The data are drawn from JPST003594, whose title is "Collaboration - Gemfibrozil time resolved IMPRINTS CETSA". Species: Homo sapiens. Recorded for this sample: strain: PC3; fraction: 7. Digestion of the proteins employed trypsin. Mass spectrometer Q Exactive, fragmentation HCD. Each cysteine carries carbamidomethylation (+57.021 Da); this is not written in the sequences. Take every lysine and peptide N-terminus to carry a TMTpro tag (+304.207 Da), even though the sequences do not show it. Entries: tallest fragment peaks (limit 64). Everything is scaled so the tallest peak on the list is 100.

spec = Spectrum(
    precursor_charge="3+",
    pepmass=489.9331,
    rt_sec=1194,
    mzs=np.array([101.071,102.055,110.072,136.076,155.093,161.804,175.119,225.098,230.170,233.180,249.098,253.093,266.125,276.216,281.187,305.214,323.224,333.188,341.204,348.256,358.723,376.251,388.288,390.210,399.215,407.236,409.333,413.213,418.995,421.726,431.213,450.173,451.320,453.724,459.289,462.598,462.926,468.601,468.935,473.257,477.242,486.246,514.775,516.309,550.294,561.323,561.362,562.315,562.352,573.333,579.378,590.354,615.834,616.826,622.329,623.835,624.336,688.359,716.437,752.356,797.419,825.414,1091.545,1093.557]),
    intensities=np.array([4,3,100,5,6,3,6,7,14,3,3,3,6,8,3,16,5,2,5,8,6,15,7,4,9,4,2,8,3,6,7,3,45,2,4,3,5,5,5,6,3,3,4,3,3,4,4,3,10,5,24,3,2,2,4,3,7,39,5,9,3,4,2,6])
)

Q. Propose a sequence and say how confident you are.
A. AM(+15.99)GGDHQK
Confidence: high
Not ruled out: nothing close

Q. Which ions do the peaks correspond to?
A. 110.072 [immonium H] | 451.320 [y(1)] | 688.359 [b(5)-64] | 579.378 [y(2)] | 305.214 [intact tag] | 376.251 [b(1)] | 562.352 [y(2)-17] | 752.356 [b(5)] | 348.256 [a(1)] | 225.098 [internal DH-28] | 358.723 [y(3)^2+] | 266.125 [internal HQ] | 473.257 [y(6)^2+] | 468.935 [precursor-64^3+ isotope] | 468.601 [precursor-64^3+] | 573.333 [b(4)-64] | 716.437 [y(3)] | 101.071 [immonium Q] | 825.414 [b(6)-64] | 459.289 [b(2)-64] | 253.093 [internal DH] | 516.309 [b(3)-64]

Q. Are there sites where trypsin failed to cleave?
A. It has none.

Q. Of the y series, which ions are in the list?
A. y1, y2, y3 and y6.

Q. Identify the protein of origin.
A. A-kinase anchor protein 12 (AKAP12, Q02952), residues 706 to 713.